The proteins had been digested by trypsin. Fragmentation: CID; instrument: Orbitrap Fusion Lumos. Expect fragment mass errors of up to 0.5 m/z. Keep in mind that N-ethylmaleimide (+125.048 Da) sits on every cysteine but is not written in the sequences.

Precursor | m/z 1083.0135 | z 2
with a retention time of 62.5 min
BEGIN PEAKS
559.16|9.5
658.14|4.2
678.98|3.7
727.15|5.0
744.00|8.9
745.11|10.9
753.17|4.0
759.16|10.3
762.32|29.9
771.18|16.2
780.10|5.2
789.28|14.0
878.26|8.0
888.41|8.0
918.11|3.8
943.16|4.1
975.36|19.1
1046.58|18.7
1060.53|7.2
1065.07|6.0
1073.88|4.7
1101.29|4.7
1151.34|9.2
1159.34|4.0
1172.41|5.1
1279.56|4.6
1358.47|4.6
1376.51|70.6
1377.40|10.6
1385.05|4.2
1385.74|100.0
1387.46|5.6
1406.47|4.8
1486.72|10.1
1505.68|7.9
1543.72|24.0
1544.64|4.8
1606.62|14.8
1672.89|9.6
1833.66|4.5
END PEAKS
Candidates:
* GNGTYEGTPELASESININAK, probability 90%
Calculated monoisotopic mass: 2164.0284 Da | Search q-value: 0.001 | Measured neutral mass: 2164.012 Da | Order not shown by the fragments: G1-Y5, P9-L11, S15-I16, N17-I18, N19-K21
Ion assignments: 559.16: y5+; 759.16: y7+; 888.41: y8+; 975.36: y9+; 1046.58: y10+; 1385.74: y13+; 1486.72: y14+; 744.00: y14++; 1543.72: y15+; 1672.89: y16+; 678.98: b7+; 780.10: b8+; 1406.47: b14+; 1606.62: b16+; 1833.66: b18+; 762.32: b8-H2O+; 1101.29: b11-H2O+; 1172.41: b12-H2O+; 1073.88: precursor-H2O++; 1544.64: y15+ 13C